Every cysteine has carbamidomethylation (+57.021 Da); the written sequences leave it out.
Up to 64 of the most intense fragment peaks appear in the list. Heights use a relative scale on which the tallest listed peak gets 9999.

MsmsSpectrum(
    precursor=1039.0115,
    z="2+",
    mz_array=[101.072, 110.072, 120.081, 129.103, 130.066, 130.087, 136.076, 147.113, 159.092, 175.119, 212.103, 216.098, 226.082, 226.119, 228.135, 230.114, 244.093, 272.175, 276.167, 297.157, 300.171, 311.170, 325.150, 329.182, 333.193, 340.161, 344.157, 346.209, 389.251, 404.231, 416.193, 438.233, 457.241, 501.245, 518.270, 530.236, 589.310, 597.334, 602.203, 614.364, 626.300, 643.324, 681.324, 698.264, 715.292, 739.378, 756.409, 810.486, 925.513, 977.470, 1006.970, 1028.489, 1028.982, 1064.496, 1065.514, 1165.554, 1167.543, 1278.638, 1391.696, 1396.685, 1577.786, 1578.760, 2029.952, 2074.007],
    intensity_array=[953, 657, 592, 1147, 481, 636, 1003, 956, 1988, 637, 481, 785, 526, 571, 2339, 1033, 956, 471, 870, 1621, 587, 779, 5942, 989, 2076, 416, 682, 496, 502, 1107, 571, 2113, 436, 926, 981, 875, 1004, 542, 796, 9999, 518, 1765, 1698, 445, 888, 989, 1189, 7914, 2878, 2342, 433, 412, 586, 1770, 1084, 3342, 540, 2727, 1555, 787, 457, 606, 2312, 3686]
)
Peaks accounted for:
* 101.07 = imm Q
* 175.12 = y1
* 226.08 = b3
* 276.17 = y2
* 297.16 = a4
* 325.15 = b4
* 389.25 = y3
* 438.23 = b5
* 597.33 = y5-NH3
* 614.36 = y5
* 681.32 = b7
* 810.49 = y7
* 925.51 = y8
Match: AN[-17.0265]GVLNEDQDIDPVPQITR, medium, 70%
Measured neutral mass: 2076.008 Da

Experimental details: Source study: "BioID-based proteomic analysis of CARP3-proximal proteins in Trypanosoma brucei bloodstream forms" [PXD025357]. Biological source: Trypanosoma brucei. The sample: material: cells; time: bloodstream form. Enzymatic digestion was performed using trypsin. The peptides were measured on Q Exactive. Charge deconvolution was applied to those fragments whose charge was readable.